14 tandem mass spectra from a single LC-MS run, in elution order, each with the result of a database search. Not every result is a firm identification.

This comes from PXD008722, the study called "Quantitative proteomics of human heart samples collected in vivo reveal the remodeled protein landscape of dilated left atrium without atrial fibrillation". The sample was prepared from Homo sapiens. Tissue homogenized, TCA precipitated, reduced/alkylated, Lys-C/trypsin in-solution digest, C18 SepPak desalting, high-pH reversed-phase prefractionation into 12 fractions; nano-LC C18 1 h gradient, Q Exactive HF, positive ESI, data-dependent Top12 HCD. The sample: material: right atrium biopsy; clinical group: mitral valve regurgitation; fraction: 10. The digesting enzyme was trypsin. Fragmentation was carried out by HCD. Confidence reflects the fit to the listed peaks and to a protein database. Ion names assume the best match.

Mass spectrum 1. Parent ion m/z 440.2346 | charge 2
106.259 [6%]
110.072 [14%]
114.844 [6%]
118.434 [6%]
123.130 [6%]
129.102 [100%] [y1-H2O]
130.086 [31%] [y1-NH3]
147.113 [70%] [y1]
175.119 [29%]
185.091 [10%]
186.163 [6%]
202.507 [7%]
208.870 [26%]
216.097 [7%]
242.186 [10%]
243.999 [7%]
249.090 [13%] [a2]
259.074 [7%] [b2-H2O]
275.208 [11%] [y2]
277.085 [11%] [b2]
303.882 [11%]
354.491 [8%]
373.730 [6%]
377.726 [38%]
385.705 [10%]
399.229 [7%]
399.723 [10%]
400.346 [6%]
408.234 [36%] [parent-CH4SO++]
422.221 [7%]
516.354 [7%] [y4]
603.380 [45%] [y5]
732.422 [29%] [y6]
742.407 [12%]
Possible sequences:
* M(ox)ESQLKK - 95%
Monoisotopic mass: 878.4532 Da; Intensity explained: 58%; Source protein: ELKS/Rab6-interacting/CAST family member 1 (ERC1, Q8IUD2); Location: 713-719

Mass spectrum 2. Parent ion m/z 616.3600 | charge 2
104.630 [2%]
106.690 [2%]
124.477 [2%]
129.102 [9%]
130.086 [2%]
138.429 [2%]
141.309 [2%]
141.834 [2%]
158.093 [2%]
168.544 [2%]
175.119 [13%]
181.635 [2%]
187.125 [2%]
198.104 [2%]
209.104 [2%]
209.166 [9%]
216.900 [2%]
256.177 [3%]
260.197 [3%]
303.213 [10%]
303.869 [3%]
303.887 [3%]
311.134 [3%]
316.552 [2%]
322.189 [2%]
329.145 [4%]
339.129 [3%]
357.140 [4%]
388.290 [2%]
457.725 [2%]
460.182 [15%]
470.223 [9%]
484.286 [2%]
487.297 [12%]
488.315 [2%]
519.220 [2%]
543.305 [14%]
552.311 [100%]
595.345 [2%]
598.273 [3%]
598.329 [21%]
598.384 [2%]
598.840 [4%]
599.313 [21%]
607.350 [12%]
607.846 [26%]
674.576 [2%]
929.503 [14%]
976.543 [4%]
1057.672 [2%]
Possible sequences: not identified

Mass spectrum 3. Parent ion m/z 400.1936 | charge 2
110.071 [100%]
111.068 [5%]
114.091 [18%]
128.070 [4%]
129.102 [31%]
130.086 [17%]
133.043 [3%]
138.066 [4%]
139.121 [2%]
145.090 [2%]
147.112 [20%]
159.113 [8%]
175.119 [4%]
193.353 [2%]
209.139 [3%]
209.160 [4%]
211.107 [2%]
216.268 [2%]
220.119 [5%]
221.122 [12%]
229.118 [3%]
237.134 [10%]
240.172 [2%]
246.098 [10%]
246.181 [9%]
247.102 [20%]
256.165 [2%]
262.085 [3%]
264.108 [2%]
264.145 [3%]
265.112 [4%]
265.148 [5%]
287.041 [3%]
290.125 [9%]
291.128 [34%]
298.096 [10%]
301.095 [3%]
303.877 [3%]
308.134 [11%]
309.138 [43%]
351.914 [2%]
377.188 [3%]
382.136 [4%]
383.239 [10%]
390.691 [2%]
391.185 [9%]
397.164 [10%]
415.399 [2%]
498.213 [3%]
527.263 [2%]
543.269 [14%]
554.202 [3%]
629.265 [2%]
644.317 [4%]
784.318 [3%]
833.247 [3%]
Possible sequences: not identified

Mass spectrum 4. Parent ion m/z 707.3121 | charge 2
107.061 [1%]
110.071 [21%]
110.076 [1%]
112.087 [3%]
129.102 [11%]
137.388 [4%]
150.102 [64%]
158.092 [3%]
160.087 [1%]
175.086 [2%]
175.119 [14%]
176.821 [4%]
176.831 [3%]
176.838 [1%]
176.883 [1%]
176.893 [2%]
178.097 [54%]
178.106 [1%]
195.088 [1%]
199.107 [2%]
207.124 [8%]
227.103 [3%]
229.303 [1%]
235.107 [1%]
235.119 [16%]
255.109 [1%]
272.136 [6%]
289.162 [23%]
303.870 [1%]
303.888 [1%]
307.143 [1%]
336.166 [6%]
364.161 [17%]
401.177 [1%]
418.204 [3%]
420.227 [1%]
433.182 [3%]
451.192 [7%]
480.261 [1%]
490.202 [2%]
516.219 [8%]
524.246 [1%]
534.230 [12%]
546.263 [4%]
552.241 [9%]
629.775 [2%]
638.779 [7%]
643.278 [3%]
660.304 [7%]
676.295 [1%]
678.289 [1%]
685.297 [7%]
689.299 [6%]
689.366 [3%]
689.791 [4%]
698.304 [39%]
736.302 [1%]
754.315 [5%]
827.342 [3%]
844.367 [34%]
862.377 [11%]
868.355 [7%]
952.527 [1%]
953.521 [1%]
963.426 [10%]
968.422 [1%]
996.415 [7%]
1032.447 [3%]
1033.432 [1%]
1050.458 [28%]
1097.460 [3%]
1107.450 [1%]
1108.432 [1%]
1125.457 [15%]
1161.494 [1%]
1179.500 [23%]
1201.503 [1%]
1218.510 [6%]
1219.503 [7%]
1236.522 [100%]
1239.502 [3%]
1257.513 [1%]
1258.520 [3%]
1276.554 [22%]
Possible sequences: no peptide assigned

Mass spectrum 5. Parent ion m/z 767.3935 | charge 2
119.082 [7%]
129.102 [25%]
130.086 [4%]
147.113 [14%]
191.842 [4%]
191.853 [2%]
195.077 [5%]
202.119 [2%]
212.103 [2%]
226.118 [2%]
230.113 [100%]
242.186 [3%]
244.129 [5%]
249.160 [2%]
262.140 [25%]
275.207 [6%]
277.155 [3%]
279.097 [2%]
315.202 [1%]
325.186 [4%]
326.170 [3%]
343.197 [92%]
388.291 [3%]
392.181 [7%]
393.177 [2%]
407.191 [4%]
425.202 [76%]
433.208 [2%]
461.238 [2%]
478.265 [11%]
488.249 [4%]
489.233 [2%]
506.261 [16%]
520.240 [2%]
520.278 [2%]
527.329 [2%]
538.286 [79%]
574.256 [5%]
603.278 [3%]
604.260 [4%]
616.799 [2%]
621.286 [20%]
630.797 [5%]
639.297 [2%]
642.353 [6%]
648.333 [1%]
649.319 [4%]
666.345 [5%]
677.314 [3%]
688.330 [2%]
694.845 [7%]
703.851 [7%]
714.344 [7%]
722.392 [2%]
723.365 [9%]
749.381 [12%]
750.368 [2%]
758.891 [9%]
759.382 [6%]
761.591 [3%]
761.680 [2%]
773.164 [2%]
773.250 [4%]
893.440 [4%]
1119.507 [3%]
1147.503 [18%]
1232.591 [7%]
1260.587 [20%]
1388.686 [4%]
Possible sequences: unknown

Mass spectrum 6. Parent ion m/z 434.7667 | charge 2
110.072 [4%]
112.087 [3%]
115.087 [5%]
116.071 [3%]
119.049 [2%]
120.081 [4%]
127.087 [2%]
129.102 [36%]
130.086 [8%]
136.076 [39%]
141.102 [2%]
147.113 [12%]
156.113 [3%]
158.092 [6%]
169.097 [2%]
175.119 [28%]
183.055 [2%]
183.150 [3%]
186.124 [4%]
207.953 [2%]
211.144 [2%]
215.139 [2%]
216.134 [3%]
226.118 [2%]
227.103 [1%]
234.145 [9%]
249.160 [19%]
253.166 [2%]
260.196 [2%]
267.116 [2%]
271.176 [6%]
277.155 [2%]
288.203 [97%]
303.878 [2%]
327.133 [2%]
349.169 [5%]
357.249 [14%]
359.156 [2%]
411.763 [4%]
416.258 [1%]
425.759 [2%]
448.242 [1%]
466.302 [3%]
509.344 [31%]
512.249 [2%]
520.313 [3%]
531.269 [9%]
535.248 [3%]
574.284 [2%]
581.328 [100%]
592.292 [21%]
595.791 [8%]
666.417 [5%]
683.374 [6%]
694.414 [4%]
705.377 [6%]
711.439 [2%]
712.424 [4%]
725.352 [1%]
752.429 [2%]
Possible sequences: not identified

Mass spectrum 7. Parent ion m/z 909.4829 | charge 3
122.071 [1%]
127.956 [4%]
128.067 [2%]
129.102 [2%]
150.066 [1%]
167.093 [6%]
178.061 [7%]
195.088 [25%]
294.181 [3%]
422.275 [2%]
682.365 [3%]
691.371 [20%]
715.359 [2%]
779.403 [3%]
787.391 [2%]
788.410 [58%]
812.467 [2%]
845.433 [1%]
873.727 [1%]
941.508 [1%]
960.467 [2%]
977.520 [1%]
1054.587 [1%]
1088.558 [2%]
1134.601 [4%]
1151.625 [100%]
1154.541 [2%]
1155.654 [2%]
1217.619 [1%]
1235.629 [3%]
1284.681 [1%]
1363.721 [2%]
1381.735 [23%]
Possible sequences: no peptide assigned

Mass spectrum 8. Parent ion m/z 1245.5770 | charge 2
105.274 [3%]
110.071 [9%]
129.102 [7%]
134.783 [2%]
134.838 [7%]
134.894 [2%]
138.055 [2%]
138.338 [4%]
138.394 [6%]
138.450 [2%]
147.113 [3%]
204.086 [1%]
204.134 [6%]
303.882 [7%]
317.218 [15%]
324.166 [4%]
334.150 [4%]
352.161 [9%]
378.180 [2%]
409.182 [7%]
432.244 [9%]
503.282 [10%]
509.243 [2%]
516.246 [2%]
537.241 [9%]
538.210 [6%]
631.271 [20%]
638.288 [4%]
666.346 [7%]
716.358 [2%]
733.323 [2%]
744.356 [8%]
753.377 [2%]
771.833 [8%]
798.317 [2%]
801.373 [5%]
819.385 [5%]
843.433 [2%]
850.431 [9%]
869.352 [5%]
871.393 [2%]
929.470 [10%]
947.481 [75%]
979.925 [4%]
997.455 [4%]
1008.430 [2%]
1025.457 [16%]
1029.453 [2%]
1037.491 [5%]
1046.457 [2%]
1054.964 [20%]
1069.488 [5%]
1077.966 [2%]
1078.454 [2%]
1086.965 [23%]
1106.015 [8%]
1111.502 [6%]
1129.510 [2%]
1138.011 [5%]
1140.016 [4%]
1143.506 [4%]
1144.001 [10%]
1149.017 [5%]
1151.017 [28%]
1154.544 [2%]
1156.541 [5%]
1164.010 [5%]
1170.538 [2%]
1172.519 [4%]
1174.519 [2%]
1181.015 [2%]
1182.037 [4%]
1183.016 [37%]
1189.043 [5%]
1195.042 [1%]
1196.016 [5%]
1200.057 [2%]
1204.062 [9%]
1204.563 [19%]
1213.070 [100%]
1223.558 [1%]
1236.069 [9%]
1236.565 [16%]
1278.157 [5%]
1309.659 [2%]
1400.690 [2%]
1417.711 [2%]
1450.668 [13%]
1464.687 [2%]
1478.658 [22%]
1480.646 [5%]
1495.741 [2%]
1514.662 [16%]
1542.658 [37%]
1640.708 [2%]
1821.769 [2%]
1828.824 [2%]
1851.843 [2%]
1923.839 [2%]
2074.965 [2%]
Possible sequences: unidentified

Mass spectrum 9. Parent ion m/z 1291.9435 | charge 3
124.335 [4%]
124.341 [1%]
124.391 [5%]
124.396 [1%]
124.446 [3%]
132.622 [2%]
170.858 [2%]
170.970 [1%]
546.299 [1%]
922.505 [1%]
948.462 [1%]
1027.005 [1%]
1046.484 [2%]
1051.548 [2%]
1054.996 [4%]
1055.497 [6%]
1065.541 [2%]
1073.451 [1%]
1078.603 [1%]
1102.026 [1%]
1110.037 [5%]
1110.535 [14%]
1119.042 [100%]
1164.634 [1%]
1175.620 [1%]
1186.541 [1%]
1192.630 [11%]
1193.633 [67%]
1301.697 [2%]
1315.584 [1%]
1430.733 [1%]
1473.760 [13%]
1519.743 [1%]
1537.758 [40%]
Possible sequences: unidentified

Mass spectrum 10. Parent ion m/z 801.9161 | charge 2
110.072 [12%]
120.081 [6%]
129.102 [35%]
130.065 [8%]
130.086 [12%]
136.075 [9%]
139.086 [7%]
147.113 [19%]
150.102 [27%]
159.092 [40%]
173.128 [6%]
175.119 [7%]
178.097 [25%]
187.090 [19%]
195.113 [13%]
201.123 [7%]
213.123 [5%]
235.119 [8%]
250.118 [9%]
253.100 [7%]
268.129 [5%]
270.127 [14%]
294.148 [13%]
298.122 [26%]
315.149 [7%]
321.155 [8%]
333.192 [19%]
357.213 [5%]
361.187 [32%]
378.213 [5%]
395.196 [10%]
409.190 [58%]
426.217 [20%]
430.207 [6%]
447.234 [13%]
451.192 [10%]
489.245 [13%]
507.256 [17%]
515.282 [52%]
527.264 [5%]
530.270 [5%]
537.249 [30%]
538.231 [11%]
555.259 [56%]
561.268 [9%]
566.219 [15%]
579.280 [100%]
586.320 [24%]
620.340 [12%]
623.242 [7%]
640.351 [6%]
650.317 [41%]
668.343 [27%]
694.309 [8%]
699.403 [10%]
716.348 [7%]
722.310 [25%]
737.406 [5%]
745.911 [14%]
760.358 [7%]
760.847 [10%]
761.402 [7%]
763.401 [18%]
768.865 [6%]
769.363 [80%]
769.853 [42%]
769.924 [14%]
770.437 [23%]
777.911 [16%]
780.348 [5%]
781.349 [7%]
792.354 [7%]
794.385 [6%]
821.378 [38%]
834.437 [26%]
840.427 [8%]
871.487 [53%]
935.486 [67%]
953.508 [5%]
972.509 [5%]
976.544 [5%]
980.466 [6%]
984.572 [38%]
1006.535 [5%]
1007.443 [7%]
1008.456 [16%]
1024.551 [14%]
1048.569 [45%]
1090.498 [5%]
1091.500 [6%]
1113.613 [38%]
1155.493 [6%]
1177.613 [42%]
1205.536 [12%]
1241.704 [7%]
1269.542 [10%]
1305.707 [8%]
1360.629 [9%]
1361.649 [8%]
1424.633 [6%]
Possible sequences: unassigned

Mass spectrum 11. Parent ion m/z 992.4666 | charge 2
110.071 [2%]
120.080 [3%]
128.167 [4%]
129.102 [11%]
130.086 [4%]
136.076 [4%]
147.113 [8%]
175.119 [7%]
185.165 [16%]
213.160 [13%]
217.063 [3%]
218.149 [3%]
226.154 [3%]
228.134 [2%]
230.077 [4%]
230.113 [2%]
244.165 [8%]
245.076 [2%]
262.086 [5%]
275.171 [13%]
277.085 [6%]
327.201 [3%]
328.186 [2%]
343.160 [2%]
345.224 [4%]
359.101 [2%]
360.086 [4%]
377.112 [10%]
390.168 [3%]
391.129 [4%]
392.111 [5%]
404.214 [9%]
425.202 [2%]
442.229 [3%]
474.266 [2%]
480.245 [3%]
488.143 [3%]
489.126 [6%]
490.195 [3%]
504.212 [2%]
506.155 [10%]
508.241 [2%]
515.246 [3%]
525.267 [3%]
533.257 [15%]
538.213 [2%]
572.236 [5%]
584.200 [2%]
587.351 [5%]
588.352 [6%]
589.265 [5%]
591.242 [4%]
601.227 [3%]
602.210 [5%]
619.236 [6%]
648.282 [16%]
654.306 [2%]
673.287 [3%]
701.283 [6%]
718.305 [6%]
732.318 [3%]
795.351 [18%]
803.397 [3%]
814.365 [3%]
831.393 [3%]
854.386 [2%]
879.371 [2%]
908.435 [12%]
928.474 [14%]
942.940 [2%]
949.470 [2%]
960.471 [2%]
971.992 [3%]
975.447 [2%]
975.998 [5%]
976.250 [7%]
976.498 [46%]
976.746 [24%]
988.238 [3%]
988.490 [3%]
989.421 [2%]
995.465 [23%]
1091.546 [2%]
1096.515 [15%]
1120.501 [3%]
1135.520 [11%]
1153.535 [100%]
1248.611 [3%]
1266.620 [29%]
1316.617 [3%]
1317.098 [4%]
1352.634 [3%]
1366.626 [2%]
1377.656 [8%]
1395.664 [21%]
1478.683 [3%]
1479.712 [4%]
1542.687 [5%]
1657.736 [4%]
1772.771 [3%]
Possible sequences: none found

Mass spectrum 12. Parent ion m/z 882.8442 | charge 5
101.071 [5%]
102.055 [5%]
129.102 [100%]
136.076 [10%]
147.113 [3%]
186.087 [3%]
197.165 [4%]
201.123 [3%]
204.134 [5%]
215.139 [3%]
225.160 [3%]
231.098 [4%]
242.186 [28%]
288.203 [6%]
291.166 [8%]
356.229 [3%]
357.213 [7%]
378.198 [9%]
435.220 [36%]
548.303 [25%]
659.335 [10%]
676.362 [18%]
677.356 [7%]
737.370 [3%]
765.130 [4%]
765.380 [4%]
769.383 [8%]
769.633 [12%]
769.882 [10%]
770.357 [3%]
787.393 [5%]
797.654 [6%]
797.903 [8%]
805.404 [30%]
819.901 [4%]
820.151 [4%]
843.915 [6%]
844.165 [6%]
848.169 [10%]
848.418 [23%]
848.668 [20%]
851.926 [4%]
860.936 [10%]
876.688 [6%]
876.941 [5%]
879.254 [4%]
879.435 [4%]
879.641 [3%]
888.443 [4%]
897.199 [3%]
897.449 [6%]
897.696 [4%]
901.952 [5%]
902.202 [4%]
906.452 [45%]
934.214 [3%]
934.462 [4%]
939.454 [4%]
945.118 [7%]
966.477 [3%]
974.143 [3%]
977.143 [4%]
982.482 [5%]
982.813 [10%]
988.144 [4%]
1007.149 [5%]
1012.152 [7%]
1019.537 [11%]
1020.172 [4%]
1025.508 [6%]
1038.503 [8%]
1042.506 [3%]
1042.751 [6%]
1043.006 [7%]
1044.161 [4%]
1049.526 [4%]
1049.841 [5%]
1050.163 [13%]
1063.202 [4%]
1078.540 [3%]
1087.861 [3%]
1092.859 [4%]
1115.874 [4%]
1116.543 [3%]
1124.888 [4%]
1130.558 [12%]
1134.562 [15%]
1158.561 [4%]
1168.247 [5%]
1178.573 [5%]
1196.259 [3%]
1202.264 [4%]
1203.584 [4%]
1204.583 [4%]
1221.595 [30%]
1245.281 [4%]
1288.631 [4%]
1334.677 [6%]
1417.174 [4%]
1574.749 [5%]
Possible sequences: no confident match

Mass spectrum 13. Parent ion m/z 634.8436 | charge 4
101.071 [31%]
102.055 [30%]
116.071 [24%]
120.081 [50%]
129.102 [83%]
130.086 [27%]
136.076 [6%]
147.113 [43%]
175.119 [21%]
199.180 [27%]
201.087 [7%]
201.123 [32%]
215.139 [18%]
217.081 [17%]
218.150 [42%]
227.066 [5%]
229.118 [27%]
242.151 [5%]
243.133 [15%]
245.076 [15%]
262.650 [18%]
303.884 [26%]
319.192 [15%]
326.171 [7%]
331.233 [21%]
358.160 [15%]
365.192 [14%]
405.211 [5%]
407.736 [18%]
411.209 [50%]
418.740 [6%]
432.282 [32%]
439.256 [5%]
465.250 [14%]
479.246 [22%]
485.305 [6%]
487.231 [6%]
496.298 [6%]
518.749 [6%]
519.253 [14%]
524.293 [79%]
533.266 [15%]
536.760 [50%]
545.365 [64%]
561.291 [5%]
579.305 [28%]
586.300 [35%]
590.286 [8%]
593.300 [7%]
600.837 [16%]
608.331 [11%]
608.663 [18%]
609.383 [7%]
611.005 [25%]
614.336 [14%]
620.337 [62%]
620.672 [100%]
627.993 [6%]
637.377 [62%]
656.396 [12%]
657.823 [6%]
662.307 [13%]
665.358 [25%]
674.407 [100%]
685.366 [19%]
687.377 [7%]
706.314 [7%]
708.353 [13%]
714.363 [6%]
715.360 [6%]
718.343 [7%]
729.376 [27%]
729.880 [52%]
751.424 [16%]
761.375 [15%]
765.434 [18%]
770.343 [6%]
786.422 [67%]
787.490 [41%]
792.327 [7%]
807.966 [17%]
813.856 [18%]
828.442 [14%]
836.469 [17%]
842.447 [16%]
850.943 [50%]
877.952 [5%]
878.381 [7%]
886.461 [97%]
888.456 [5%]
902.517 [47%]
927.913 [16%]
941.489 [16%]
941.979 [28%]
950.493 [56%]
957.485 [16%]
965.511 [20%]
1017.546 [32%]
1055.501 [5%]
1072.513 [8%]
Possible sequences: no confident match

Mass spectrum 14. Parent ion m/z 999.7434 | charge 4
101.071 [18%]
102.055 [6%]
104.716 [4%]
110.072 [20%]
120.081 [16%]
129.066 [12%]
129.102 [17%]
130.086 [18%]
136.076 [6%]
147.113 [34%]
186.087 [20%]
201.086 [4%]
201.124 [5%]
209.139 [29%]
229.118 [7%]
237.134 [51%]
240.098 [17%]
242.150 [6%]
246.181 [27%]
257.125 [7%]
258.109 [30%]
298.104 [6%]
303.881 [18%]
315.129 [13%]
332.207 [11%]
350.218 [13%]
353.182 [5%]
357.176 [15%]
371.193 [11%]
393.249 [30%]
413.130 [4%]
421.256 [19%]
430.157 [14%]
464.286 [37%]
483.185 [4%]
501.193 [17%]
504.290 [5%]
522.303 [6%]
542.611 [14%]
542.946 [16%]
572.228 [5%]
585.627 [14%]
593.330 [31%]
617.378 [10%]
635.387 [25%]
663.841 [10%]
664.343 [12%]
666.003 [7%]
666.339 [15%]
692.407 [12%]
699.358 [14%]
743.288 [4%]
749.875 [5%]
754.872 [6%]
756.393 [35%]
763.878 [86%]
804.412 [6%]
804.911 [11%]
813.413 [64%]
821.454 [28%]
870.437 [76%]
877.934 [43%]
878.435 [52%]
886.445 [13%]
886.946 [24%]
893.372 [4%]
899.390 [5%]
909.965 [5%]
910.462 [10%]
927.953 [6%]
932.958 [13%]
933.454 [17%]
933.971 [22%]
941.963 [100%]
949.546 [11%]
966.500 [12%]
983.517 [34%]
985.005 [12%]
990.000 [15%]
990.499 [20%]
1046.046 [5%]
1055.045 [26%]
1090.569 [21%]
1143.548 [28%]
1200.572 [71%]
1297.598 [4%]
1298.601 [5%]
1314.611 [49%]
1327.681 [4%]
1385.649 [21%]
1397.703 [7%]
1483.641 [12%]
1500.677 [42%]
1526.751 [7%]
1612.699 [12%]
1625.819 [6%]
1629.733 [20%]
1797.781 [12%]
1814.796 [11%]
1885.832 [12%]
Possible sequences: no peptide assigned